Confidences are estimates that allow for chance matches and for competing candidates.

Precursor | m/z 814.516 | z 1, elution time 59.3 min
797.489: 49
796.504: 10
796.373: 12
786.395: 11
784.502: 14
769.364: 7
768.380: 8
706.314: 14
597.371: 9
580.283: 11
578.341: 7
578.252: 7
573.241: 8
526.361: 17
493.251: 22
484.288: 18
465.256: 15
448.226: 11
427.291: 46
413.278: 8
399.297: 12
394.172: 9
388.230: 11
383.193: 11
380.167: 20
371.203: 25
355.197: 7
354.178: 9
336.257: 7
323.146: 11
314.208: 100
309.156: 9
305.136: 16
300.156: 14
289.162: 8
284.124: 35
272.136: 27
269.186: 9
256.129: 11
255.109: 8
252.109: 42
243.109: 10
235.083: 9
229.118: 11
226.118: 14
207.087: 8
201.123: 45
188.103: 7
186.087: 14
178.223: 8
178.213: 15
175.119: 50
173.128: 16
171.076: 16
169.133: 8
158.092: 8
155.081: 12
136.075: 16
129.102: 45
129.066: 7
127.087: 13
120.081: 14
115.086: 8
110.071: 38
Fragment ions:
a2	173.13
y1	175.12
b2	201.12
y2	289.16
b3	314.21
y3	388.23
a4	399.30
b4	427.29
y4-NH3	484.29
b5	526.36
y5-NH3	597.37
prec-H2O	796.50
prec-NH3	797.49
Peptide candidates:
  SLLIVNR - 0.85
  anything else - 0.15
Chemical formula: C36H67N11O10
Monoisotopic mass: 813.5072 Da
Stretches of unproven order: S1-L2

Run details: Derived from Homo sapiens. Sample details: extract: HLA-I bound peptides (immunoprecipitation). No protease step here; the peptides were measured undigested. Precursors were fragmented using HCD; instrument: Orbitrap Fusion Lumos.